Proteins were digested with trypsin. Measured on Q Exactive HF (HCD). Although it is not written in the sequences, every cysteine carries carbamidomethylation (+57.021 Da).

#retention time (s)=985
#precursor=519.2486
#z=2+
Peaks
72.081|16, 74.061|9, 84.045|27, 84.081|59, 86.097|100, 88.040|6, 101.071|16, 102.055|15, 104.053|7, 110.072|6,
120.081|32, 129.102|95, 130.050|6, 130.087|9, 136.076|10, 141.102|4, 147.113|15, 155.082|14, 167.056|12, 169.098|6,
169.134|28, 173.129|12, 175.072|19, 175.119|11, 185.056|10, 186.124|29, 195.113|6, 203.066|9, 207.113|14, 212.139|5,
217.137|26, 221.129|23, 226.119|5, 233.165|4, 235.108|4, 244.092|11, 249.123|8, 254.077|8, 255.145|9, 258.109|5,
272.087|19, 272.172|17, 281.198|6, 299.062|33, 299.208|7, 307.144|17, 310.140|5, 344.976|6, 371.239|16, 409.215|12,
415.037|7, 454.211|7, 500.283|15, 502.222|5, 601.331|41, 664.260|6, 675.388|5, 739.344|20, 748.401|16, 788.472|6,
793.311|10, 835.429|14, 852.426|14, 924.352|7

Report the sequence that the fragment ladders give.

A precursor at m/z 519.2486 with charge 2+ means a neutral mass of 1036.483 Da.

In the y series, reading runs from the C-terminus and begins at water plus a proton (19.018):
y1 175.119: +156.101 = R
y2 272.172: +97.053 = P
y3 371.239: +99.067 = V
y4 500.283: +129.044 = E
y5 601.331: +101.048 = T
y6 748.401: +147.070 = F
y7 835.429: +87.028 = S
From the last y ion up to MH+: 202.06 = a gap consistent with A + M, or D + S

Combined: [202.06 Da]SFTEVPR. These steps give only the mass of each gap.

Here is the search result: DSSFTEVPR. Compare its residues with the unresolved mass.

The gap of 202.06 is DS, calculated 202.059.
Total: 1036.483 Da calculated, 1036.483 Da from the precursor.

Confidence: 99%
Peak assignments:
y5	601.331
imm(F)	120.081
imm(E-H2O)	84.045
b3-H2O	272.087
a2	175.072
y2	272.172
y3	371.239
y6	748.401
imm(V)	72.081
y4	500.283
imm(E)	102.055
y7	835.429
y7-H2O^2	409.215
y1	175.119
b2-H2O	185.056
y2-NH3	255.145
b2	203.066
imm(T)	74.061
a1	88.040